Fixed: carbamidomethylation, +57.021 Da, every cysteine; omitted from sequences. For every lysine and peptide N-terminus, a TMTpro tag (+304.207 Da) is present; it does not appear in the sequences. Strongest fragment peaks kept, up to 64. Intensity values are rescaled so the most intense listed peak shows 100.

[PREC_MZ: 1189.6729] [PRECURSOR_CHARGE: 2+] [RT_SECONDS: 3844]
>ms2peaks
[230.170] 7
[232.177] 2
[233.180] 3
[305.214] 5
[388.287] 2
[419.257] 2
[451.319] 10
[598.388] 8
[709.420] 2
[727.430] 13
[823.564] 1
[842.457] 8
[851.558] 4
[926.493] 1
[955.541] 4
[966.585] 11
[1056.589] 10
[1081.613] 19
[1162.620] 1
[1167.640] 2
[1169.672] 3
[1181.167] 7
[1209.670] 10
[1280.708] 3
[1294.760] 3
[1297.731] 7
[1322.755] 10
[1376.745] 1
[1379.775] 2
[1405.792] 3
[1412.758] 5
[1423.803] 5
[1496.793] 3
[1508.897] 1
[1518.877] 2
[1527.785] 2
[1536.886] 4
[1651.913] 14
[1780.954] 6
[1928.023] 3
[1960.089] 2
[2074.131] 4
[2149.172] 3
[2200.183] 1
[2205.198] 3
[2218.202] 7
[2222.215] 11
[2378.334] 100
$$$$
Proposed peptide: NKDDQITLDEFK
P(correct): 0.99
Modified residues: only the fixed ones
Precursor error: +0.1 ppm
Bond coverage: 11 of 11
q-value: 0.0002
Source protein: Visinin-like protein 1 (Vsnl1, P62762)
Protein positions: 161-172
Taxon: Rattus norvegicus
Observed mass: 2377.331 Da
Residues whose order the peaks leave open: none
Fragment ions: 305.21 = whole tag, 419.26 = b1+, 451.32 = y1+, 598.39 = y2+, 709.42 = y3-H2O+, 727.43 = y3+, 823.56 = a2+, 842.46 = y4+, 851.56 = b2+, 955.54 = y5+, 966.59 = b3+, 1056.59 = y6+, 1081.61 = b4+, 1169.67 = y7+, 1181.17 = precursor-NH3++, 1209.67 = b5+, 1280.71 = y8-NH3+, 1294.76 = a6+, 1297.73 = y8+, 1322.76 = b6+, 1405.79 = b7-H2O+, 1412.76 = y9+, 1423.80 = b7+, 1508.90 = a8+, 1518.88 = b8-H2O+, 1527.79 = y10+, 1536.89 = b8+, 1651.91 = b9+, 1780.95 = b10+, 1928.02 = b11+, 1960.09 = y11+, 2378.33 = precursor+

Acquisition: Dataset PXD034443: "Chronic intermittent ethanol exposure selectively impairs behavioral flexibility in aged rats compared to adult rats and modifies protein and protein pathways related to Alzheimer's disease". Sampled organism(s): Rattus norvegicus. Recorded for this sample: material: hippocampus; time: young adult (8 weeks old at start); tmt mix: ethanol gavage and water gavage rats; fraction: 24. Digestion was done with trypsin. Mass spectrometer used: Q Exactive HF.